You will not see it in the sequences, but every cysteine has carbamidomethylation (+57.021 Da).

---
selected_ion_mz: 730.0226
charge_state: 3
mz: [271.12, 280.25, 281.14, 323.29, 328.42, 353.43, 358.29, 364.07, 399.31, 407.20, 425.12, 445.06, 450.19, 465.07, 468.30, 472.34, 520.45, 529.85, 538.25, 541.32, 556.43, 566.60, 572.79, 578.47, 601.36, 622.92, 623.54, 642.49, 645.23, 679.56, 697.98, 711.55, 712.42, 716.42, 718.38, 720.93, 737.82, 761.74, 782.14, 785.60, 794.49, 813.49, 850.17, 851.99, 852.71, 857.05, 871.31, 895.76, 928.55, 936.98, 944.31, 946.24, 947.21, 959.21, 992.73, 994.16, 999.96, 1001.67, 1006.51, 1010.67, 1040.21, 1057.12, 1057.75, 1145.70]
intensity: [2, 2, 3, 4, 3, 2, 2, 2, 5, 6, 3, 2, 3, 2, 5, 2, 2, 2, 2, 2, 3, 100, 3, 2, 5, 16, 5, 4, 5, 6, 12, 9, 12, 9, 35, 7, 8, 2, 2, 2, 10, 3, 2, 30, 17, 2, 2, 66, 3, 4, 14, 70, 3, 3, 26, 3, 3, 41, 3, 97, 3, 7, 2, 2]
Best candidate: (+26)-AAETSDDDLIPFGDRPTVSR, strong
Calculated mass: 2187.0444 Da | Source protein: Roquin-1 (RC3H1, Q5TC82) | Position in protein: 859-878 | Protein's organism: Homo sapiens | Measured neutral mass: 2187.046 Da
Assigned peaks: [(566.60, "y(10)++"), (1010.67, "y(18)++"), (946.24, "y(17)++"), (895.76, "y(16)++"), (1001.67, "y(18)-H2O++"), (851.99, "y(15)++"), (622.92, "y(11)++"), (944.31, "b(9)+"), (697.98, "y(19)+++"), (794.49, "y(14)++"), (716.42, "b(7)+"), (679.56, "y(12)++"), (601.36, "b(6)+"), (468.30, "b(5)-H2O+"), (399.31, "b(4)+"), (642.49, "b(12)-H2O++")]

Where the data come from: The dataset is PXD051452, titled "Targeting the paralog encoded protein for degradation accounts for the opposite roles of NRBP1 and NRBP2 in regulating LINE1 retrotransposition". Origin (species): Homo sapiens. The enzyme used for digestion was trypsin. MS2 resolution: low (0.5 m/z tolerance).